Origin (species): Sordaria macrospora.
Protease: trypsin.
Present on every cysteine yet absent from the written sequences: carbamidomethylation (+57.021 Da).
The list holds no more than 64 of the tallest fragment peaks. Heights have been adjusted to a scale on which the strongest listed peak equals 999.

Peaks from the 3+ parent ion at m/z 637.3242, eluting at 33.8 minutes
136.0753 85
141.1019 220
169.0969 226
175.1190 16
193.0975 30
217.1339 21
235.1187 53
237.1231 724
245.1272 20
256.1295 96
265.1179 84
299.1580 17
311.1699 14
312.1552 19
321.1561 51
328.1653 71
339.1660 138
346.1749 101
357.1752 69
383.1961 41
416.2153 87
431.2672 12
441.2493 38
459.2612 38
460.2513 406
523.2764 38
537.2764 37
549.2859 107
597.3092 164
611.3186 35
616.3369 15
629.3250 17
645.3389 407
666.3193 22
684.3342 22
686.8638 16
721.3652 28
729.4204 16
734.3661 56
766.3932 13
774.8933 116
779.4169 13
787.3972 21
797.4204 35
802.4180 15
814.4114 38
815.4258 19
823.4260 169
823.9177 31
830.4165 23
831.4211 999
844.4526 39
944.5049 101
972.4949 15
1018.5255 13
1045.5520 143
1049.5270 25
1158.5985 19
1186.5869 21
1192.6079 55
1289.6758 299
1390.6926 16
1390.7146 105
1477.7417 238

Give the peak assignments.
175.1190,y1
460.2513,y4
597.3092,y5
299.1580,y5++
734.3661,y6
831.4211,y7
416.2153,y7++
944.5049,y8
1045.5520,y9
523.2764,y9++
1192.6079,y10
1289.6758,y11
645.3389,y11++
1390.7146,y12
1477.7417,y13
774.8933,y14++
823.4260,y15++
549.2859,y15+++
265.1179,b2
245.1272,y2-NH3
346.1749,y3-NH3
686.8638,y12-H2O++
766.3932,y14-NH3++
237.1231,a2
141.1019,int(PA-CO)
169.0969,int(PA)
235.1187,int(PH)
256.1295,int(PAS)
357.1752,int(PAST)
459.2612,int(PFTL)
136.0753,immonium Y

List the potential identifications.
  TYPASTPFTLPHHPTSR (confidence 99%)